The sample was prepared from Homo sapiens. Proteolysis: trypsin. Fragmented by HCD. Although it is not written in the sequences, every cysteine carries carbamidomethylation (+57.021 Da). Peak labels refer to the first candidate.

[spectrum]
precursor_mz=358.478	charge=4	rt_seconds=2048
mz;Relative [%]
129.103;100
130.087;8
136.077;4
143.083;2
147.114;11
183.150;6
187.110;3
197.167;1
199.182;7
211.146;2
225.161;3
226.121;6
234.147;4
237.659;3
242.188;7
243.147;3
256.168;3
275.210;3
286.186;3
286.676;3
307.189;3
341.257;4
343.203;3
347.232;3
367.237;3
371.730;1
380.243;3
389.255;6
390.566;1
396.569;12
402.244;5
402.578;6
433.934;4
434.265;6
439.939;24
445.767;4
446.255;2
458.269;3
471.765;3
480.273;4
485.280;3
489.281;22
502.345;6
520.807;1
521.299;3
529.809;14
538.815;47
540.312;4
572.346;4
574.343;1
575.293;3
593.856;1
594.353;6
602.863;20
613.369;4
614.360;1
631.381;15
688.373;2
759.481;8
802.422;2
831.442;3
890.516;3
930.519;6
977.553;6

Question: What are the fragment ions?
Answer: 147.114 [y1] | 275.210 [y2] | 389.255 [y3] | 631.381 [y5] | 759.481 [y6] | 380.243 [y6 2+] | 890.516 [y7] | 445.767 [y7 2+] | 977.553 [y8] | 489.281 [y8 2+] | 538.815 [y9 2+] | 602.863 [y10 2+] | 402.244 [y10 3+] | 439.939 [y11 3+] | 129.103 [y1-H2O] | 130.087 [y1-NH3] | 613.369 [y5-H2O] | 614.360 [y5-NH3] | 307.189 [y5-H2O 2+] | 371.730 [y6-NH3 2+] | 480.273 [y8-H2O 2+] | 529.809 [y9-H2O 2+] | 593.856 [y10-H2O 2+] | 594.353 [y10-NH3 2+] | 199.182 [a2] | 187.110 [internal VS] | 242.188 [internal LK] | 243.147 [internal NK] | 341.257 [internal LKV] | 485.280 [internal KELN] | 402.578 [y10 3+ M+1]

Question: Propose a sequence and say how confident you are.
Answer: ILKVSMKELNKK
Estimated confidence: very high, 99%

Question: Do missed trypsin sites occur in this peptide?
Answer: 3 left uncut: after K3, K7 and K11.

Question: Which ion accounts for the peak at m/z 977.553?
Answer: Peak m/z 977.553 -> y8: the last 8 residues (SMKELNKK), charge 1+.